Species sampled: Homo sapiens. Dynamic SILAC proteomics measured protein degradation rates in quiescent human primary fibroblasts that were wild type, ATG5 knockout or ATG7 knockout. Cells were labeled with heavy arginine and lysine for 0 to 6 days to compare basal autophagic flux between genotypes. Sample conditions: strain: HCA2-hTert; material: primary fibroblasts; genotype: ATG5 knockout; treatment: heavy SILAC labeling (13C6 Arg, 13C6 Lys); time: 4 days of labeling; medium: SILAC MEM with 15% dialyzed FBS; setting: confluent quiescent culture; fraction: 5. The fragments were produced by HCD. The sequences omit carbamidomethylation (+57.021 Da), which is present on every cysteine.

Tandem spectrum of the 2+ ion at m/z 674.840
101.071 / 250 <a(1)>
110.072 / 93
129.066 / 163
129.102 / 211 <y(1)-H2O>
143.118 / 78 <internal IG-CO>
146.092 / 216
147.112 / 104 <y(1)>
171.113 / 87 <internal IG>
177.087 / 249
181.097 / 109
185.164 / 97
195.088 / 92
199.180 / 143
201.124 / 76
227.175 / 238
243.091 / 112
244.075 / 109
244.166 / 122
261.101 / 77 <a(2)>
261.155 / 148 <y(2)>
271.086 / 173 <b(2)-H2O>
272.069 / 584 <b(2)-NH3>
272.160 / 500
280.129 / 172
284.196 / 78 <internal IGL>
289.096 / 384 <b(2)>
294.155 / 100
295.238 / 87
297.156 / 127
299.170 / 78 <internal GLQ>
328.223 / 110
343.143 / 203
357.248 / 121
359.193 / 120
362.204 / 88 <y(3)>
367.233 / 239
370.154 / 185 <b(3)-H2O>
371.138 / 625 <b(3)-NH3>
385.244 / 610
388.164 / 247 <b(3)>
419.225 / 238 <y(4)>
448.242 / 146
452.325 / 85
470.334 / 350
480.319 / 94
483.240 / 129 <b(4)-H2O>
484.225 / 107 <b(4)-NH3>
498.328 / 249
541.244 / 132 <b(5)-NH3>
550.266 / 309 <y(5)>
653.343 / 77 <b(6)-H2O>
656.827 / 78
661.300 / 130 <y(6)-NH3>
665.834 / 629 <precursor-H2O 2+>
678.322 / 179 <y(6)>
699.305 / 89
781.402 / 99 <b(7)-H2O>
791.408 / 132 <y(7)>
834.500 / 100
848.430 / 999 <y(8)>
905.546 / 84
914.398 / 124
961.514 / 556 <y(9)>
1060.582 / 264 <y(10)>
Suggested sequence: QCVIGLQMGTNK
Confidence in the match: very high, 99%
Elemental formula: C55H97N17O18S2; Bonds covered: 10 of 11